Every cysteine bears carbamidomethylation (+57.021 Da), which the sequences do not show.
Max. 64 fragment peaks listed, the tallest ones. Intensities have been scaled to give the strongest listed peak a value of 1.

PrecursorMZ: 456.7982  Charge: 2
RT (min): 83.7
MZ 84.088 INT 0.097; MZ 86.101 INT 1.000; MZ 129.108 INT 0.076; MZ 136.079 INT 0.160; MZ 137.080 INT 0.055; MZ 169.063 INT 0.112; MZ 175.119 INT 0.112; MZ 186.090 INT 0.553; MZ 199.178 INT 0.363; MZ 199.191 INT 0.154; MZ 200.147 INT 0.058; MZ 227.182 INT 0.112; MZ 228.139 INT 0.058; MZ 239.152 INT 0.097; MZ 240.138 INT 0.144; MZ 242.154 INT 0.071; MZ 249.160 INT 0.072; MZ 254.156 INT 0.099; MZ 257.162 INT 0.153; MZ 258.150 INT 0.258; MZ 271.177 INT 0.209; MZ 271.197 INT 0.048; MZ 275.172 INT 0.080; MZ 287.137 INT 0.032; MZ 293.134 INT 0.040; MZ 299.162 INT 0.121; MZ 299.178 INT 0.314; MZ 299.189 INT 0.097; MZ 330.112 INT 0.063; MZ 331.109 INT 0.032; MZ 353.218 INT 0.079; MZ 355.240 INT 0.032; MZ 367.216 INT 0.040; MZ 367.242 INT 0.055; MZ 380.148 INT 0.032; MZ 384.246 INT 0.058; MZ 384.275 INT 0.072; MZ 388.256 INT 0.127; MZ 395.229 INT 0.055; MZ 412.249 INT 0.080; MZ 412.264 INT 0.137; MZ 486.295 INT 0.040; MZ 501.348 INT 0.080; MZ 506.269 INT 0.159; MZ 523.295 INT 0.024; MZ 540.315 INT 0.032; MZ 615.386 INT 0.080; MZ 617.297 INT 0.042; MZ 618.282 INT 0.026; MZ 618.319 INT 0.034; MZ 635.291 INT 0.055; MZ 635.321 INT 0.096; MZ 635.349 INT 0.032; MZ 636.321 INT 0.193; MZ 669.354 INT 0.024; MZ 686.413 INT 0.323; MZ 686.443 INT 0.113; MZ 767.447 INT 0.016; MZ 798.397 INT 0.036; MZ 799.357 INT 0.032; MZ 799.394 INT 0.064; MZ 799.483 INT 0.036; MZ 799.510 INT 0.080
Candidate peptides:
1. IIANIIQK, probability 65%
2. IIANLIQK, probability 35%
Precursor neutral mass: 911.582 Da
Matched peaks (top candidate):
- 199.178: a2
- 257.162: y2-18
- 275.172: y2
- 388.256: y3
- 395.229: b4-17
- 412.249: b4
- 501.348: y4
- 615.386: y5
- 686.413: y6
- 799.510: y7

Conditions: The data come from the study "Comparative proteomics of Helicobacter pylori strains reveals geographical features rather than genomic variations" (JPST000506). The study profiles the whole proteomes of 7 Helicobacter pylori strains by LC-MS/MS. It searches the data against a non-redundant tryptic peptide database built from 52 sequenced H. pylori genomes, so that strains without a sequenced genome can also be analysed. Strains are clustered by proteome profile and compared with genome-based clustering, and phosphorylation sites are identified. Sample conditions: organism: Helicobacter pylori. Protein cleavage by trypsin.